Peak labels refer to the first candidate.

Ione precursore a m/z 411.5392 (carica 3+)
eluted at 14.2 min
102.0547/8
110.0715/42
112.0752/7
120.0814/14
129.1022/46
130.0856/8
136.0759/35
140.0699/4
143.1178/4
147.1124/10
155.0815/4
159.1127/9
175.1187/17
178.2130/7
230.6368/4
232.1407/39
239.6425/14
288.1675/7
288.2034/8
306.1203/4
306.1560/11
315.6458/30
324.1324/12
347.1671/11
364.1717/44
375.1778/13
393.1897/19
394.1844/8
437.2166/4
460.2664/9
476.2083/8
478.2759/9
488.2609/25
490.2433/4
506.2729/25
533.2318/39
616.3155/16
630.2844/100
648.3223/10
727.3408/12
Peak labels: 175.1187 = y1 +R | 232.1407 = y2 +G | 347.1671 = y3 +D | 476.2083 = y4 +E | 533.2318 = y5 +G | 630.2844 = y6 +P | 315.6458 = y6^2 | 727.3408 = y7 +P | 364.1717 = y7^2 | 306.1560 = b3 +PAH | 393.1897 = b4 +S | 506.2729 = b5 +L | 375.1778 = b4-18 | 488.2609 = b5-18 | 478.2759 = a5 | 155.0815 = int. PG | 102.0547 = E immonium | 110.0715 = H immonium
Peptide: PAHSLPPGEDGR
Confidence: confident, 99%
Formula: C52H81N17O18
Backbone bonds with an ion: 9 of 11
Residues whose order the peaks leave open: P1-H3

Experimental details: Conditions of this sample: run type: standard; material: synthetic tryptic peptide pool. Run on Orbitrap Fusion ETD, fragmented with HCD. Origin: chemical peptide synthesis.